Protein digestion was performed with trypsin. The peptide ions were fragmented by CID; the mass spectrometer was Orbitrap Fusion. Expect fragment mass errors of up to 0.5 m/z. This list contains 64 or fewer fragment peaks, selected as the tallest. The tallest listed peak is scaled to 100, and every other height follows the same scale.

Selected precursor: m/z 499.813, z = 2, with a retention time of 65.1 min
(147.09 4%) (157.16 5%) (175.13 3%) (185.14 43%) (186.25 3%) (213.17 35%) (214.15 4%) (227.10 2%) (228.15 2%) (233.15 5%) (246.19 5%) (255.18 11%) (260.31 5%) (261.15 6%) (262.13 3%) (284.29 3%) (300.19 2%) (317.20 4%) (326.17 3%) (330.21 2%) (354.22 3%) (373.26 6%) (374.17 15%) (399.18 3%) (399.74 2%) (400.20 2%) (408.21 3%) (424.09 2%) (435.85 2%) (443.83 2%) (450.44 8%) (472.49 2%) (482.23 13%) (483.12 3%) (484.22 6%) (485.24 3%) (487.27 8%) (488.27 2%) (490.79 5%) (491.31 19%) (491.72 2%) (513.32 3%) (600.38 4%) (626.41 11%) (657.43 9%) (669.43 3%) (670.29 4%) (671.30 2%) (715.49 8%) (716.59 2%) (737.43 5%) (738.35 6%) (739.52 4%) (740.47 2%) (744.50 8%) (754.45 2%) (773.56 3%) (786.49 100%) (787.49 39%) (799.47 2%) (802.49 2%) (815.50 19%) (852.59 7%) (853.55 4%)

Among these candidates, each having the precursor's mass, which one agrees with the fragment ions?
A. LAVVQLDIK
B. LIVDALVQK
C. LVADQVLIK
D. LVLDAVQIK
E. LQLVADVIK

The peptide is LVADQVLIK (C).

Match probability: 99%
Peak annotations: 147.09 y1, 260.31 y2, 373.26 y3, 600.38 y5, 715.49 y6, 786.49 y7, 213.17 b2, 284.29 b3, 399.18 b4, 626.41 b6, 852.59 b8, 185.14 a2, 716.59 y6 isotope, 787.49 y7 isotope, 853.55 b8 isotope